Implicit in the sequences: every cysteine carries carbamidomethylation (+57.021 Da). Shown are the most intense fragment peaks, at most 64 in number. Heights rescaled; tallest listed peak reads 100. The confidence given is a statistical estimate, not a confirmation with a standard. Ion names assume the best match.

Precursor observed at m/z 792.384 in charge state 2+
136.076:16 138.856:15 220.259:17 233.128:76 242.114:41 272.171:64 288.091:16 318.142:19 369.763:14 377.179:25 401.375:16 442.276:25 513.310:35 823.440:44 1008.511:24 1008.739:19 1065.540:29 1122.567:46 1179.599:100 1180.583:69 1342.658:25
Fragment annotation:
ion	m/z
y2 +PR	272.17
y3 +K[Acetyl]	442.28
y4 +A	513.31
y6 +YF	823.44
y8 +GQ	1008.51
y9 +G	1065.54
y10 +G	1122.57
y11 +G	1179.60
y12 +Y	1342.66
b3 +SGP	242.11
int. GPY	318.14
Imm-Y	136.08
Best hit: SGPYGGGGQYFAK[Acetyl]PR
ID confidence: 99%
Mods: acetylation on K13
Matched intensity: 64%
Backbone bonds with an ion: 9 of 14
Organism: Mus musculus
Specificity: one end was not made by the enzyme
Residues whose order the peaks leave open: S1-P3, G8-Q9, Y10-F11, P14-R15

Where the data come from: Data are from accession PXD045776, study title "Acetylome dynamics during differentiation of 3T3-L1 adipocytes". The sample was obtained from Mus musculus. Urea lysis, reduction, alkylation, trypsin digestion; acetyl-lysine peptide immunoaffinity enrichment (PTMScan kit); label-free nano-LC (C18, 170 min gradient) on Q Exactive HF, positive mode, data-dependent top 10 acquisition. Sample details: strain: 3T3-L1; material: differentiating adipocyte cells; extract: acetyl-lysine peptide immunoaffinity enrichment. Cleavage enzyme: trypsin. MS used: Q Exactive HF.